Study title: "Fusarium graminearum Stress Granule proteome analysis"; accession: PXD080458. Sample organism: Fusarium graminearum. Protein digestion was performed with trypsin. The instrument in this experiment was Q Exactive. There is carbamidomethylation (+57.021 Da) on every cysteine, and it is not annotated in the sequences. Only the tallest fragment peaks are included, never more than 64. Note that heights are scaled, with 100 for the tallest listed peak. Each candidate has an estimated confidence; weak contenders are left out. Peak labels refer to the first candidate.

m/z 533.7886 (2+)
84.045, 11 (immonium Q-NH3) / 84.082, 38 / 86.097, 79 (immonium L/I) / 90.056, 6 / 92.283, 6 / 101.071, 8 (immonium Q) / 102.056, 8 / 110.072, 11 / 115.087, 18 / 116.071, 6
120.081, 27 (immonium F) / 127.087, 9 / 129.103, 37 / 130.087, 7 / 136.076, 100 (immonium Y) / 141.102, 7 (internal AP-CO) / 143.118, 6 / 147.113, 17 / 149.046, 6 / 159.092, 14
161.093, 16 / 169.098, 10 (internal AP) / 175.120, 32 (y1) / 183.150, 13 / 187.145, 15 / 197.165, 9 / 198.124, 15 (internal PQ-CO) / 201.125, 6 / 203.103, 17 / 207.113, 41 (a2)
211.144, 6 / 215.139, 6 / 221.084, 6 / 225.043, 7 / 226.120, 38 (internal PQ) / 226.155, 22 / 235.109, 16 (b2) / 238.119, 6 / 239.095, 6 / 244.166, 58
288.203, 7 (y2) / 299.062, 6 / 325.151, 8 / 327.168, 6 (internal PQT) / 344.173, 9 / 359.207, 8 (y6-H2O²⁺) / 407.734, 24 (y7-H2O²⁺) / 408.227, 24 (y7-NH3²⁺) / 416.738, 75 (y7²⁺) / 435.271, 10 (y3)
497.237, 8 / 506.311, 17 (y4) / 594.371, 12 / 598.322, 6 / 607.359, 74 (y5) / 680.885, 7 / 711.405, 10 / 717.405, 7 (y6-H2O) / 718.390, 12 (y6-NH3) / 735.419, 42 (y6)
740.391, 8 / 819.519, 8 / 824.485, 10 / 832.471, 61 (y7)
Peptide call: YAPQTAFLR
Conf.: 99%
Molecular formula: C50H75N13O13
Calculated mass: 1065.5607 Da
Precursor error: +1.8 ppm
Matched intensity: 61%
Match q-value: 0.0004
Precursor neutral mass: 1065.563 Da
Order not shown by the fragments: Y1-A2